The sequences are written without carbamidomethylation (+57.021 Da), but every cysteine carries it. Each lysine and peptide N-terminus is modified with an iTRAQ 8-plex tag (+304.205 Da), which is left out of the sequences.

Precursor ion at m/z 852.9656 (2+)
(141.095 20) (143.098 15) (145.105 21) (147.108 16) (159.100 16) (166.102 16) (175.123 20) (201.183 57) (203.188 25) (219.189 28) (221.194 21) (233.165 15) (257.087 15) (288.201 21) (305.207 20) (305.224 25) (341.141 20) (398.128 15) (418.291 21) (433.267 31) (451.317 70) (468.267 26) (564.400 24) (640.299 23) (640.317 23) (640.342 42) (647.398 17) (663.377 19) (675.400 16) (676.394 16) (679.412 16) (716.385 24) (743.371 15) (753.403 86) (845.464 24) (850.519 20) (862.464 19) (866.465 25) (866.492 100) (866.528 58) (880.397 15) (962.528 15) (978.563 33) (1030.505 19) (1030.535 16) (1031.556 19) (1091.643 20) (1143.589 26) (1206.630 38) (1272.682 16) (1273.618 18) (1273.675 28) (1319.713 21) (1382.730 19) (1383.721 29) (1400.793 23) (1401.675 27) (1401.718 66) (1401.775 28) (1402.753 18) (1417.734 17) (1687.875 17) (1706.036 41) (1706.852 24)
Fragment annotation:
288.201	y(2)
433.267	b(1)
647.398	a(3)
675.400	b(3)
716.385	y(6)
1030.535	y(8)
1272.682	y(10)
1417.734	b(9)
Top hit: QELWQGLEELR 0.90
Mods: only the fixed ones; Formula: C69[13C]7H121N20[15N]O23; Precursor mass error: +1.0 ppm; Matched intensity: 9%; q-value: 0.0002; Measured neutral mass: 1703.917 Da; Stretches of unproven order: E2-L3, W4-Q5, G6-E9, L10-R11

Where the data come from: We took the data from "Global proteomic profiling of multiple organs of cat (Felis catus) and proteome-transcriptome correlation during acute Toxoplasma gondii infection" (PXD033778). The biological source of the sample is Felis catus. Experimental condition: time: 7 days post-infection. Proteins were cut into peptides with trypsin. These spectra were measured on TripleTOF 5600.